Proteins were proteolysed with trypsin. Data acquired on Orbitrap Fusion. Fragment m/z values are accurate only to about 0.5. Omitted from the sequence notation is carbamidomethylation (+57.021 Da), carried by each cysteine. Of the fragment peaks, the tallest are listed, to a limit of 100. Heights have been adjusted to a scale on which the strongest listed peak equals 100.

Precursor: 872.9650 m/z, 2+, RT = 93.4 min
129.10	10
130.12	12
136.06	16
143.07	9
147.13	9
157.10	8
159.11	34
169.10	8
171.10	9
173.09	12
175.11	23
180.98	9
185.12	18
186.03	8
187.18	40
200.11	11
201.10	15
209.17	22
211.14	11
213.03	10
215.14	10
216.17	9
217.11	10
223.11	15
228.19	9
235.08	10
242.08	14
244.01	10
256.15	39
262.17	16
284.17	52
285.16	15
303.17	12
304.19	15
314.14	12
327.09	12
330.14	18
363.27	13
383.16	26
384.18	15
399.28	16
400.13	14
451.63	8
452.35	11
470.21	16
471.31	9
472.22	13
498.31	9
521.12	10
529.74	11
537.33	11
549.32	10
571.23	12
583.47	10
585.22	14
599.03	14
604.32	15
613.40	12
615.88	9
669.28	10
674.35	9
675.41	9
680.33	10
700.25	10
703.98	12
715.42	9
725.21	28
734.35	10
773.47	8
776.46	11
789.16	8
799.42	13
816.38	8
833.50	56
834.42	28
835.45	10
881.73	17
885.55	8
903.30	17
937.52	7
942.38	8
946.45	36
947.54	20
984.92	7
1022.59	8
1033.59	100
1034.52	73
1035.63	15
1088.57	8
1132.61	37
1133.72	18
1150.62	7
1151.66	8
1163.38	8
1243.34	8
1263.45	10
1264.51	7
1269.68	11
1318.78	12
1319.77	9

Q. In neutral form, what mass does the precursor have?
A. 1743.915 Da [(m/z − 1.00728) × 2].

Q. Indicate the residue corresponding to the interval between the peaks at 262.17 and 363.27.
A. Gap of 101.10 observed, consistent with residue mass 101.05 for threonine (T).

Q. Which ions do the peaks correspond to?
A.
ion	m/z
y1	175.11
y2	262.17
y3	363.27
y6	604.32
y7	675.41
y8	776.46
y9	833.50
y10	946.45
y11	1033.59
y12	1132.61
y13	1318.78
b2	215.14
b3	330.14
b5	613.40
b7	799.42
y1-H2O	157.10
y9-NH3	816.38
a2	187.18
a4	399.28
a5	585.22
imm. W	159.11
y9 iso1	834.42
y10 iso1	947.54
y11 iso1	1034.52
y12 iso1	1133.72
y13 iso1	1319.77

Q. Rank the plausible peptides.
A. TLDPWVSLGTAAAVTSR - 0.99

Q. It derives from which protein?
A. Luciferase-like domain-containing protein (MSMEG_5520, A0R3L9), residues 63 to 79.

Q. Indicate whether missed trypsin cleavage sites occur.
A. Count: 0.

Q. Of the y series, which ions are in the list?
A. y1, y2, y3, y6, y7, y8, y9, y10, y11, y12 and y13.